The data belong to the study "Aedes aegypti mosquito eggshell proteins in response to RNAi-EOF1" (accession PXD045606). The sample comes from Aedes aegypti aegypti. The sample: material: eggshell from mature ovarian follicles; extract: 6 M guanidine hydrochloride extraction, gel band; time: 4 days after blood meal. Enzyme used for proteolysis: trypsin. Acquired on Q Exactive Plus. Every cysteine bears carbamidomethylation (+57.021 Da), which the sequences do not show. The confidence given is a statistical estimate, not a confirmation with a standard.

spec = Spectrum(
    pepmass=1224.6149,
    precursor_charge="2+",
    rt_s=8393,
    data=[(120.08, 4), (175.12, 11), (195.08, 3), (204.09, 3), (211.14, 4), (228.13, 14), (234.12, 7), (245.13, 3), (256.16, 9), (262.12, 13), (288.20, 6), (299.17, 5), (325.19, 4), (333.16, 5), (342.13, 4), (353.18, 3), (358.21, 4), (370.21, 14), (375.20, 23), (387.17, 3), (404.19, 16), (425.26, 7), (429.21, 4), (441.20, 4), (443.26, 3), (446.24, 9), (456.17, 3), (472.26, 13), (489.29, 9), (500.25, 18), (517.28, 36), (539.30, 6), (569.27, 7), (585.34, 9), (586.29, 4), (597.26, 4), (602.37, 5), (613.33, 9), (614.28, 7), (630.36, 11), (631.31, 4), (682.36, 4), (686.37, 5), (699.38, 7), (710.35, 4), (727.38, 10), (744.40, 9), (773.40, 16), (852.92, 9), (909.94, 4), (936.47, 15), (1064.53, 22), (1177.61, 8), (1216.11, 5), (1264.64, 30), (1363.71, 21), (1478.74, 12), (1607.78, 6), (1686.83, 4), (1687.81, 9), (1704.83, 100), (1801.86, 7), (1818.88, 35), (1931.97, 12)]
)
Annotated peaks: 1704.83 y(14) | 517.28 b(5) | 1818.88 y(15) | 1264.64 y(10) | 375.20 INF internal | 1064.53 y(8) | 1363.71 y(11) | 500.25 b(5)-NH3 | 773.40 y(6) | 936.47 y(7) | 228.13 IN internal | 370.21 b(4) | 262.12 NF internal | 472.26 FLNP internal | 1478.74 y(12) | 1931.97 y(16) | 175.12 y(1) | 630.36 b(6) | 727.38 b(7)-NH3 | 744.40 b(7) | 852.92 y(14)²⁺ | 446.24 AINF internal | 1687.81 y(14)-NH3 | 256.16 b(3) | 613.33 b(6)-NH3 | 1177.61 y(9) | 234.12 NF-CO internal | 425.26 y(3) | 1801.86 y(15)-NH3 | 539.30 y(4) | 288.20 y(2) | 1607.78 y(13) | 686.37 y(5) | 299.17 AIN internal | 1216.11 precursor-NH3²⁺ | 602.37 a(6) | 325.19 LNP internal | 1686.83 y(14)-H2O | 342.13 PED internal | 682.36 y(11)²⁺ | 120.08 imm F | 441.20 PEDV internal | 909.94 y(15)²⁺ | 353.18 b(4)-NH3 | 456.17 NPED internal
Peptide matches:
1. AAINFLNPEDVSIQYSFNHIR [0.99]
Monoisotopic mass: 2447.2234 Da
Bonds covered: 18 of 20
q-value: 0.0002
Neutral mass: 2447.215 Da
Residues whose order the peaks leave open: A1-I3